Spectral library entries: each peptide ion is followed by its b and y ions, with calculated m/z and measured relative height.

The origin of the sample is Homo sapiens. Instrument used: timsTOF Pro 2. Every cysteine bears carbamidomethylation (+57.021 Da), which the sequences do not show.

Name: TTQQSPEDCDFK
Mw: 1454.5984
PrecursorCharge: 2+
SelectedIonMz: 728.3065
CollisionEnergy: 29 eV
masses: [294.181, 331.161, 459.220, 546.252, 569.239, 684.266, 772.347, 910.361, 997.393, 1125.452, 1253.510, 1309.500]
heights: [65, 85, 81, 100, 78, 66, 35, 60, 35, 71, 67, 47]
annotation: ["y2", "b3", "b4", "b5", "y4", "y5", "b7", "y7", "y8", "y9", "y10", "b11"]

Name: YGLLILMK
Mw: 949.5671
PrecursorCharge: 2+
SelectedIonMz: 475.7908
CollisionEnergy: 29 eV
masses: [221.092, 278.153, 334.176, 391.237, 447.260, 504.321, 560.344, 617.405, 673.428, 730.490, 787.511]
heights: [68, 51, 73, 71, 52, 83, 36, 26, 48, 71, 100]
annotation: ["b2", "y2", "b3", "y3", "b4", "y4", "b5", "y5", "b6", "y6", "y7"]

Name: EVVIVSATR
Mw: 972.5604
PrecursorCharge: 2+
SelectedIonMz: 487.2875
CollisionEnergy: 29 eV
masses: [229.118, 328.187, 347.204, 434.236, 533.304, 646.388, 745.457, 844.525]
heights: [81, 38, 67, 54, 95, 100, 98, 5]
annotation: ["b2", "b3", "y3", "y4", "y5", "y6", "y7", "y8"]

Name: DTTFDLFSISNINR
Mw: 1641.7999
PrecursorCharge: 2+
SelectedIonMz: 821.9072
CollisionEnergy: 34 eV
masses: [402.246, 465.198, 516.289, 603.321, 693.309, 716.405, 803.437, 840.377, 927.409, 950.505, 1040.494, 1063.589, 1178.616]
heights: [42, 42, 32, 100, 64, 60, 50, 52, 42, 49, 32, 50, 20]
annotation: ["y3", "b4", "y4", "y5", "b6", "y6", "y7", "b7", "b8", "y8", "b9", "y9", "y10"]

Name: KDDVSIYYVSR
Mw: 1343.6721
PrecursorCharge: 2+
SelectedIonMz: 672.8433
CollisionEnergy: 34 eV
masses: [524.283, 658.341, 687.346, 800.430, 821.404, 887.462, 984.467, 986.531, 1083.536, 1101.557, 1216.584]
heights: [100, 68, 68, 74, 70, 78, 37, 62, 70, 60, 71]
annotation: ["y4", "b6", "y5", "y6", "b7", "y7", "b8", "y8", "b9", "y9", "y10"]

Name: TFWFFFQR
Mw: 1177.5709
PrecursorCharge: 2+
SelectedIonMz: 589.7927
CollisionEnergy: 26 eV
masses: [249.123, 450.246, 582.271, 597.314, 744.383, 930.462]
heights: [81, 86, 48, 56, 100, 69]
annotation: ["b2", "y3", "b4", "y4", "y5", "y6"]

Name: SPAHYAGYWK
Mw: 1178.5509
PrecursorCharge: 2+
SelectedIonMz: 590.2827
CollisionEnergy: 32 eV
masses: [256.129, 333.192, 393.188, 553.277, 556.251, 624.314, 627.289, 684.310, 787.377, 847.373, 924.436, 995.473, 1033.453]
heights: [59, 75, 54, 74, 16, 67, 57, 38, 100, 70, 61, 27, 18]
annotation: ["b3", "y2", "b4", "y4", "b5", "y5", "b6", "b7", "y6", "b8", "y7", "y8", "b9"]